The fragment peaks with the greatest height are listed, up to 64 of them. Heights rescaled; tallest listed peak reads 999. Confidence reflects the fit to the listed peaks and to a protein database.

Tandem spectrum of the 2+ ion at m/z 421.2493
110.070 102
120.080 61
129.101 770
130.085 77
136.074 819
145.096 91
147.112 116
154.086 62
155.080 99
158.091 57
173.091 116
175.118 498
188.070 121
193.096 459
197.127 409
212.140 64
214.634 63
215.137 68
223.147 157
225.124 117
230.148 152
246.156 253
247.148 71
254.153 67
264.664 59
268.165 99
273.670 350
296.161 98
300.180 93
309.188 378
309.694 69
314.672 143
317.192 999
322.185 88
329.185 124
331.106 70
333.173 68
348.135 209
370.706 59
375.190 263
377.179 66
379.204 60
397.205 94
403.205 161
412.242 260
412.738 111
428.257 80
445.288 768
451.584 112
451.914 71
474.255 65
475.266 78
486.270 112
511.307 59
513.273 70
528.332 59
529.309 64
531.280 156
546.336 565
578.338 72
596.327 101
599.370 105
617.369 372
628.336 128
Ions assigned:
145.096 AT-CO internal
155.080 AT-H2O internal
158.091 y1-NH3
173.091 AT internal
175.118 y1
197.127 a2
212.140 TK-H2O internal
214.634 y4-NH3^2
223.147 y4^2
225.124 b2
230.148 TK internal
246.156 y2
254.153 b5-H2O^2
264.664 y5-H2O^2
268.165 a3
273.670 y5^2
296.161 b3
300.180 y6-H2O^2
309.188 y6^2
317.192 y3
379.204 b4-H2O
397.205 b4
412.242 precursor-H2O^2
412.738 precursor-NH3^2
428.257 y4-NH3
445.288 y4
528.332 y5-H2O
529.309 y5-NH3
546.336 y5
578.338 b6-H2O
599.370 y6-H2O
617.369 y6
Proposed sequence: (pyro)-QLATKAAR
Confidence in the match: 0.99
Modifications: cyclisation to pyroglutamate on the N-terminus
Calculated mass: 840.4818 Da
Precursor error: +2.7 ppm
Share of listed intensity explained: 58%
Cleavages seen: 6 of 7
Order not fixed by the main ion series: Q1-L2

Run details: Material from Homo sapiens was analysed. Conditions of this sample: strain: Caco2; material: cell lysate immunoprecipitate. Peptides were produced with trypsin as the protease. Tandem mass spectra were obtained on Q Exactive HF by means of HCD fragmentation.